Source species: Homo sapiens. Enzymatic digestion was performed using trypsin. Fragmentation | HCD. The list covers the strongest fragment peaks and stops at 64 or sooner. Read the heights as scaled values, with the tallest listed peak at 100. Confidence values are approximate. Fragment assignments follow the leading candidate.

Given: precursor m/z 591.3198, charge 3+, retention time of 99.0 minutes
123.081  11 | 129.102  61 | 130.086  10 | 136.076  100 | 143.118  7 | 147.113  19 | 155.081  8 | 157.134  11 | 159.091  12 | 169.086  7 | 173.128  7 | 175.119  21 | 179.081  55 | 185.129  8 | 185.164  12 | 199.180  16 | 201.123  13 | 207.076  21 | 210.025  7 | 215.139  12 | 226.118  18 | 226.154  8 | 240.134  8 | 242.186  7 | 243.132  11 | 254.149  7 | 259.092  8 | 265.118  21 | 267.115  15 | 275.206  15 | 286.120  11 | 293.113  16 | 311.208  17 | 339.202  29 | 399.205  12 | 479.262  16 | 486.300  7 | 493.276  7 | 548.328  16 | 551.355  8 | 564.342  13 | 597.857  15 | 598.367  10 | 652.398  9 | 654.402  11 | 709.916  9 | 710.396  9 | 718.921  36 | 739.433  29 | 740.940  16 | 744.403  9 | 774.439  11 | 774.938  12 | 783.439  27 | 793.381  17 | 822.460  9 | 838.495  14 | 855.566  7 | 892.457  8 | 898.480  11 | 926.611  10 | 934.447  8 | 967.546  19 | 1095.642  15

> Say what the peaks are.
  136.076 imm(Y)
  129.102 y1-H2O
  179.081 a1
  718.921 y12++
  739.433 y6
  783.439 y13++
  207.076 b1
  265.118 int. TY
  147.113 y1
  967.546 y8
  548.328 y9++
  597.857 y10++
  275.206 y2
  1095.642 y9
  838.495 y7
  215.139 int. EI-CO
  774.938 y13-NH3++
  243.132 int. EI
  654.402 y11++
  774.439 y13-H2O++
  130.086 y1-NH3
  652.398 y5
  709.916 y12-H2O++
  710.396 y12-NH3++
  259.092 int. EE
  934.447 b7
  551.355 y4
  242.186 int. IK

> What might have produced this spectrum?
(+43.01)-YEEIVKEVSTYIKK
Confidence: 0.99

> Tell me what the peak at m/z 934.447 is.
m/z 934.447 is identified as b7, representing the first 7 residues (YEEIVKE), charge 1+.